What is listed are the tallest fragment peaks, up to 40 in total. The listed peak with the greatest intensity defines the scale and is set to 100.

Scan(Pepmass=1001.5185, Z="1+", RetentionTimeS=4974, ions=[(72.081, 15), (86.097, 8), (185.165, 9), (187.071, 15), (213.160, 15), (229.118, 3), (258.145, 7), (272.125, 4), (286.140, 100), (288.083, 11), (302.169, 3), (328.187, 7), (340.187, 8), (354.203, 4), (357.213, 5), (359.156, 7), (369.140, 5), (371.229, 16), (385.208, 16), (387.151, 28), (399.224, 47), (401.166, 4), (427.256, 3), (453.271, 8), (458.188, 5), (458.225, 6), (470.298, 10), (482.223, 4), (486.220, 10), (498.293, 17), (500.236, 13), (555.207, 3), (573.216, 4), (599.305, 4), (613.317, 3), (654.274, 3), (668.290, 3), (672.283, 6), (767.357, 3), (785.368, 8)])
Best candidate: GEVIVDGDVV, 0.99
Modified residues: none; Monoisotopic mass: 1000.5077 Da; Precursor error: +3.5 ppm; Explained intensity: 79%; Bonds covered: 6 of 9; Protein match: Calcium-transporting ATPase type 2C member 1 (ATP2C1, P98194); Organism: Homo sapiens; Stretches of unproven order: G1-E2, G7-D8
Peak identities:
- 187.071: b2
- 286.140: b3
- 399.224: b4
- 498.293: b5
- 613.317: b6
- 785.368: b8
- 486.220: y5-H2O
- 767.357: b8-H2O
- 258.145: a3
- 371.229: a4
- 470.298: a5
- 185.165: internal VI-CO
- 213.160: internal VI
- 229.118: internal EV
- 272.125: internal VDG
- 288.083: internal DGD
- 328.187: internal IVD
- 385.208: internal IVDG
- 387.151: internal VDGD
- 427.256: internal VIVD
- 72.081: immonium V
- 86.097: immonium L/I

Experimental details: The material is from Homo sapiens. Sample conditions: strain: HAP1; material: cultured cells; extract: HLA class I immunopeptides (W6/32 immunoprecipitation). Digestion: none; peptides measured without protease treatment. Spectra from Q Exactive HF, fragmentation method HCD.